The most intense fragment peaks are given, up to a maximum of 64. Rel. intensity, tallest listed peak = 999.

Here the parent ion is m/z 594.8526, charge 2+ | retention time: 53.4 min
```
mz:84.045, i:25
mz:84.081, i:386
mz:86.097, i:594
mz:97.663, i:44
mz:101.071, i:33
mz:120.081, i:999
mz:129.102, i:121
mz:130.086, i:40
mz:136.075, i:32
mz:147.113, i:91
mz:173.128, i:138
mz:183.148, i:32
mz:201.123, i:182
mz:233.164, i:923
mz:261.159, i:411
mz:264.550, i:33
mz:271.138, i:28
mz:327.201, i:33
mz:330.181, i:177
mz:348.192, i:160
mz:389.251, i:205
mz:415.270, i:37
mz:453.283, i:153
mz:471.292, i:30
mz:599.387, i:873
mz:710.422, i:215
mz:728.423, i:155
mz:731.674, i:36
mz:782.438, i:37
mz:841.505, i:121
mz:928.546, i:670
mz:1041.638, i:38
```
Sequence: FLSLEPLK(gg)K, probability 99%
Theoretical neutral mass: 1187.6914 Da
Error: -0.6 ppm
Intensity explained: 95%
Cleavages seen: 7 of 8
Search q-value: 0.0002
From protein: G1/S-specific cyclin-D1 (Ccnd1, P25322)
Residues: 88-96
What each peak is: [(84.045, "immonium E-18"), (84.081, "immonium K-17"), (86.097, "immonium L/I"), (120.081, "immonium F"), (129.102, "y1-18"), (130.086, "y1-17"), (147.113, "y1"), (173.128, "int(LS-28)"), (201.123, "int(LS)"), (233.164, "a2"), (261.159, "b2"), (330.181, "b3-18"), (348.192, "b3"), (389.251, "y2"), (453.283, "int(PLK(gg))"), (599.387, "y4"), (710.422, "y5-18"), (728.423, "y5"), (782.438, "b7-18"), (841.505, "y6"), (928.546, "y7"), (1041.638, "y8")]

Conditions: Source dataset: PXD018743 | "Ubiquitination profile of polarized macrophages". The material is from Mus musculus. Sample conditions: material: macrophages; treatment: vehicle (PBS); extract: K-ε-GG ubiquitin remnant peptide enrichment. For digestion, trypsin was used. Mass spectrometer Q Exactive, fragmentation HCD.